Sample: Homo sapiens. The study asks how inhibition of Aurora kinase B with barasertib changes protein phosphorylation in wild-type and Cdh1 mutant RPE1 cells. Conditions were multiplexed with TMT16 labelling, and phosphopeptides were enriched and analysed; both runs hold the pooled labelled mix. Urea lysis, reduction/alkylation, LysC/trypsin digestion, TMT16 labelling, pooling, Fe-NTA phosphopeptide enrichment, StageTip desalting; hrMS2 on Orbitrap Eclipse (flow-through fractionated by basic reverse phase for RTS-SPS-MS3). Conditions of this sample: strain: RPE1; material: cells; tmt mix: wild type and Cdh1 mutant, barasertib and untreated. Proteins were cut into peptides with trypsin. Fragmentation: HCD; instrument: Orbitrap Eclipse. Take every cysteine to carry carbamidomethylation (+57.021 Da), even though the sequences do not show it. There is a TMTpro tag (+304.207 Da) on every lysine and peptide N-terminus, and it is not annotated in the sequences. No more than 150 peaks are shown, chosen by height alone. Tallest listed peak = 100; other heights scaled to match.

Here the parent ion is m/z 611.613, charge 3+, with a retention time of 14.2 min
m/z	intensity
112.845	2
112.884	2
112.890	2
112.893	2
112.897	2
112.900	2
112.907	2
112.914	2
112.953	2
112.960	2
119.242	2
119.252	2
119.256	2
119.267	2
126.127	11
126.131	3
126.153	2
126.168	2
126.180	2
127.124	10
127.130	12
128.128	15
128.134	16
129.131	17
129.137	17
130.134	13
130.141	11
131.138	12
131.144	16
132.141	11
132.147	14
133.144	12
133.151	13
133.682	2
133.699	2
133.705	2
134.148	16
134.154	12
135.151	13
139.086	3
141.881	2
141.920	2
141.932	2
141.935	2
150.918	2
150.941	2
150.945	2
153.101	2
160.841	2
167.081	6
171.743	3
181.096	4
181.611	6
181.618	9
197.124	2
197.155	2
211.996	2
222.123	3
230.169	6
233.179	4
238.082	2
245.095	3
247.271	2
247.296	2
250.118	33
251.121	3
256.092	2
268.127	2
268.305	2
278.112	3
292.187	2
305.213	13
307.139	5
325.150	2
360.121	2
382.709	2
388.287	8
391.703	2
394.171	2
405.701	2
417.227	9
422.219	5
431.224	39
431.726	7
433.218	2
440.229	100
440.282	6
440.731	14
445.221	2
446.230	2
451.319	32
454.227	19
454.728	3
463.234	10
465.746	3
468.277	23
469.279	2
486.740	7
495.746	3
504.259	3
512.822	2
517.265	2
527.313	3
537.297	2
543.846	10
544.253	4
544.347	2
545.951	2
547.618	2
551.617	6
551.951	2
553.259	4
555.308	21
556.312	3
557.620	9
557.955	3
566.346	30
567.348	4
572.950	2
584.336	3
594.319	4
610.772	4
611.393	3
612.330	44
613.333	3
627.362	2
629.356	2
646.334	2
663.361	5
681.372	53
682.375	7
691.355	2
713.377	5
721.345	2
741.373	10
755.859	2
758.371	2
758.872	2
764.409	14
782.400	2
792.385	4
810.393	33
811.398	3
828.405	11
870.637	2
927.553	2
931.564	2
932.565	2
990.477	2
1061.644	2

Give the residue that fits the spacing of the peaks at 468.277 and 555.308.
The residue mass of serine (S) is 87.032, which matches the gap of 87.031.

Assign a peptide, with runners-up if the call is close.
YSGES[Phospho]PM[Oxidation]DDK - very strong, 99%

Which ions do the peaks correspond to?
tag reporter = 126.127 | tag reporter = 126.131 | tag reporter = 127.124 | tag reporter = 127.130 | tag reporter = 128.128 | tag reporter = 128.134 | tag reporter = 129.131 | tag reporter = 129.137 | tag reporter = 130.134 | tag reporter = 130.141 | tag reporter = 131.138 | tag reporter = 131.144 | tag reporter = 132.141 | tag reporter = 132.147 | tag reporter = 133.144 | tag reporter = 133.151 | tag reporter = 134.148 | tag reporter = 134.154 | tag reporter = 135.151 | whole tag = 305.213 | PM[Oxidation]D internal = 360.121 | y4-H2O^2 = 405.701 | a1 = 440.282 | y1 = 451.319 | y5-H2O^2 = 454.227 | y5-H2O^2 isotope = 454.728 | y5^2 = 463.234 | b1 = 468.277 | b1 isotope = 469.279 | a2 = 527.313 | b2-H2O = 537.297 | b2 = 555.308 | b2 isotope = 556.312 | y2 = 566.346 | y2 isotope = 567.348 | a3 = 584.336 | b3-H2O = 594.319 | y3-H2O = 663.361 | y3 = 681.372 | y3 isotope = 682.375 | a4 = 713.377 | b4 = 741.373 | y4-CH4SO = 764.409 | b5-H3PO4 = 810.393 | b5-H3PO4 isotope = 811.398 | y4 = 828.405

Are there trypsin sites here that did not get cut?
No missed cleavages.